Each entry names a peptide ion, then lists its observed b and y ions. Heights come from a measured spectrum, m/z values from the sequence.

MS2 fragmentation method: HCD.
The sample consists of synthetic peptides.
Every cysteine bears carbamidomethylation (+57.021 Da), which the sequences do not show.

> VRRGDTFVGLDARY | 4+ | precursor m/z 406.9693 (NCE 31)
-----
m=182.081;h=15 "y1"
m=205.113;h=1 "y3 2+"
m=256.177;h=1 "b2"
m=262.627;h=1 "y4 2+"
m=292.667;h=27 "b5 2+"
m=319.169;h=1 "y5 2+"
m=338.182;h=5 "y2"
m=343.191;h=20 "b6 2+"
m=409.219;h=43 "y3"
m=412.278;h=1 "b3"
m=416.725;h=51 "b7 2+"
m=466.259;h=14 "b8 2+"
m=469.299;h=9 "b4"
m=494.770;h=100 "b9 2+"
m=524.246;h=61 "y4"
m=608.825;h=1 "b11 2+"
m=637.330;h=4 "y5"
m=694.352;h=11 "y6"
m=832.442;h=1 "b7"
-----

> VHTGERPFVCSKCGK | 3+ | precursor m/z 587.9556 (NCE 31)
-----
m=147.113;h=9 "y1"
m=204.134;h=15 "y2"
m=237.135;h=53 "b2"
m=338.182;h=6 "b3"
m=364.165;h=11 "y3"
m=579.292;h=6 "y5"
m=619.810;h=3 "y10 2+"
m=712.842;h=23 "y12 2+"
m=739.323;h=3 "y6"
m=763.366;h=100 "y13 2+"
m=808.377;h=2 "b14 2+"
m=831.896;h=12 "y14 2+"
m=1082.512;h=3 "y9"
-----

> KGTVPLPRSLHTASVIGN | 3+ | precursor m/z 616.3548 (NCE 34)
-----
m=133.061;h=89 "y1"
m=186.124;h=8 "b2"
m=190.082;h=67 "y2"
m=242.150;h=5 "b5 2+"
m=303.166;h=22 "y3"
m=386.240;h=30 "b4"
m=483.293;h=13 "b5"
m=525.327;h=5 "b10 2+"
m=593.856;h=28 "b11 2+"
m=644.380;h=19 "b12 2+"
m=679.899;h=36 "b13 2+"
m=723.415;h=100 "b14 2+"
m=731.412;h=13 "y14 2+"
m=772.949;h=53 "b15 2+"
m=829.491;h=10 "b16 2+"
m=858.002;h=4 "b17 2+"
m=1049.647;h=5 "b10"
-----

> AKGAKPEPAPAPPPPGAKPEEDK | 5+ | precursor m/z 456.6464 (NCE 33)
-----
m=147.113;h=4 "y1"
m=200.139;h=2 "b2"
m=257.161;h=1 "b3"
m=262.140;h=6 "y2"
m=284.164;h=1 "b9 3+"
m=309.142;h=1 "y5 2+"
m=316.515;h=1 "b10 3+"
m=328.198;h=1 "b4"
m=340.194;h=1 "b11 3+"
m=356.517;h=1 "y10 3+"
m=372.545;h=1 "b12 3+"
m=388.868;h=2 "y11 3+"
m=390.224;h=1 "b8 2+"
m=391.182;h=2 "y3"
m=408.709;h=1 "y7 2+"
m=421.219;h=3 "y12 3+"
m=425.743;h=12 "b9 2+"
m=437.219;h=4 "y8 2+"
m=474.269;h=6 "b10 2+"
m=485.746;h=40 "y9 2+"
m=509.788;h=100 "b11 2+"
m=534.272;h=25 "y10 2+"
m=558.314;h=3 "b12 2+"
m=582.798;h=5 "y11 2+"
m=617.278;h=13 "y5"
m=631.325;h=1 "y12 2+"
m=745.373;h=2 "y6"
m=779.441;h=1 "b8"
m=816.410;h=2 "y7"
m=850.478;h=1 "b9"
m=873.431;h=5 "y8"
m=970.484;h=5 "y9"
m=1018.568;h=1 "b11"
m=1067.537;h=1 "y10"
-----